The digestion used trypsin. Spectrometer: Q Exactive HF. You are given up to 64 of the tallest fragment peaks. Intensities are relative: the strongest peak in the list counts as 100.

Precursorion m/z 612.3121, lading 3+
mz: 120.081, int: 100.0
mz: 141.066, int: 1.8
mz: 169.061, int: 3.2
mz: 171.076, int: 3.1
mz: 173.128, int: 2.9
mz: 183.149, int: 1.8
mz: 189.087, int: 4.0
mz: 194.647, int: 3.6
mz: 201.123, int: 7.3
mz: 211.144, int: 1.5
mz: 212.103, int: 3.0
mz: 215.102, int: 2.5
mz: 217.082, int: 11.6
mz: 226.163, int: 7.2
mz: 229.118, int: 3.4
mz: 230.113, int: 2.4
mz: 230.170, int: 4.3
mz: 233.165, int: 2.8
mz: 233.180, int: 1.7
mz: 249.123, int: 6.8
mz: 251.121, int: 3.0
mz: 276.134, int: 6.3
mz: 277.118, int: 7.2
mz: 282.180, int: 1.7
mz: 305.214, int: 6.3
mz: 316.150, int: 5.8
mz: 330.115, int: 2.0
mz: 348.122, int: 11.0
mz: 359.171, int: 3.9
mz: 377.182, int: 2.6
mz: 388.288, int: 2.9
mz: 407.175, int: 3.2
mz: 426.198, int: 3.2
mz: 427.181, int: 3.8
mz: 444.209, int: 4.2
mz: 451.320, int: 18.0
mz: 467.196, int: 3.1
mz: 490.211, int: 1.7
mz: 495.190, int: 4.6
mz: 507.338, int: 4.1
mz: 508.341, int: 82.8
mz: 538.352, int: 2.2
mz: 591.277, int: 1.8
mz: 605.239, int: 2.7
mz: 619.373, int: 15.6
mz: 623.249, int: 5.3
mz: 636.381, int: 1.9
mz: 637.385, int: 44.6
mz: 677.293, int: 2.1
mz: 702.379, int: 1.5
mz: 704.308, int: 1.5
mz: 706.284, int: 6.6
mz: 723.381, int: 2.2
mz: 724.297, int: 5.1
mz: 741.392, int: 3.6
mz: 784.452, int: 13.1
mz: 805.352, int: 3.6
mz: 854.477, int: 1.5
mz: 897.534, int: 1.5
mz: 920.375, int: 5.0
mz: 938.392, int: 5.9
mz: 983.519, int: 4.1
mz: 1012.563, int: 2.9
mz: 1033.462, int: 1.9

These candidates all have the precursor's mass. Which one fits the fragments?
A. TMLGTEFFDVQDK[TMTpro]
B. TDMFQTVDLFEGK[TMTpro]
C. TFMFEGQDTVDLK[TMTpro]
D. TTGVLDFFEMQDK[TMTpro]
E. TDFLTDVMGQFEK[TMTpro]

The answer is B.

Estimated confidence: confident
Fragment assignments: y1 (451.320) | y1++ (226.163) | y2 (508.341) | y3 (637.385) | y4 (784.452) | y5 (897.534) | y6 (1012.563) | b2 (217.082) | b3 (348.122) | b4 (495.190) | b5 (623.249) | b6 (724.297) | b8 (938.392) | y3-H2O (619.373) | b3-H2O (330.115) | b5-H2O (605.239) | b6-H2O (706.284) | b7-H2O (805.352) | b8-H2O (920.375) | b9-H2O (1033.462) | a2 (189.087) | a4 (467.196) | TV-CO internal (173.128) | TV internal (201.123) | QT-H2O internal (212.103) | VD internal (215.102) | DL internal (229.118) | QT internal (230.113) | FE-CO internal (249.123) | FQ internal (276.134) | FE internal (277.118) | TVD internal (316.150) | FQT-H2O internal (359.171) | FQT internal (377.182) | MFQ internal (407.175) | QTVD internal (444.209) | Imm-F (120.081) | tag ion (305.214)